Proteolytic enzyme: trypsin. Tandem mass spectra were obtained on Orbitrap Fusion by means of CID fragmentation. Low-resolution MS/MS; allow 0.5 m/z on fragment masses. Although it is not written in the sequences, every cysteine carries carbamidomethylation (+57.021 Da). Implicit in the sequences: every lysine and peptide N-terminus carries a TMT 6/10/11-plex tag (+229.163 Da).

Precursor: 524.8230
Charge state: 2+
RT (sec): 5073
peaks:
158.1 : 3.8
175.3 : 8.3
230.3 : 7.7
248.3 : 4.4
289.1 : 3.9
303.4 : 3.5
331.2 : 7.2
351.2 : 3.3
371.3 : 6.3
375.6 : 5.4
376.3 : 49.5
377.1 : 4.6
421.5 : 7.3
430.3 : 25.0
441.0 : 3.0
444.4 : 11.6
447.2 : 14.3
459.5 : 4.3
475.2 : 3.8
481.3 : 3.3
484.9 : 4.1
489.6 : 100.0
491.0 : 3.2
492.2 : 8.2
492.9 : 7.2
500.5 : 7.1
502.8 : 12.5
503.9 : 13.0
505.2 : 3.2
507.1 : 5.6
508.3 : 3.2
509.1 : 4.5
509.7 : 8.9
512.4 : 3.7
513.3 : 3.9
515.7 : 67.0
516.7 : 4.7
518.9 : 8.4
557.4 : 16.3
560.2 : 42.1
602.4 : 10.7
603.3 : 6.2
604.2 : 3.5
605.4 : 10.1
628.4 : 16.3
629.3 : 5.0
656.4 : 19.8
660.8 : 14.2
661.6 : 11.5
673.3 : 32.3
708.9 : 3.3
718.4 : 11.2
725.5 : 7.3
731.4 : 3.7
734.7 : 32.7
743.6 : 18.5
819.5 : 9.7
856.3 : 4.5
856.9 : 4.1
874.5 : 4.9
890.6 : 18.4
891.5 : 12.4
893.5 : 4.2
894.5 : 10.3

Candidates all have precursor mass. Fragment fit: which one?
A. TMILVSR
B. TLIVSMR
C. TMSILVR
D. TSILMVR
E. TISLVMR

Selected: B, TLIVSMR.

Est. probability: 0.99
What each peak is: y1-NH3 158.1 | y1 175.3 | y2-NH3 289.1 | b1 331.2 | b2 444.4 | y4-NH3 475.2 | y4 492.2 | precursor-H2O^2 515.7 | b3 557.4 | y5 605.4 | b4 656.4 | y6 718.4 | b5-H2O 725.5 | b5 743.6 | b6 874.5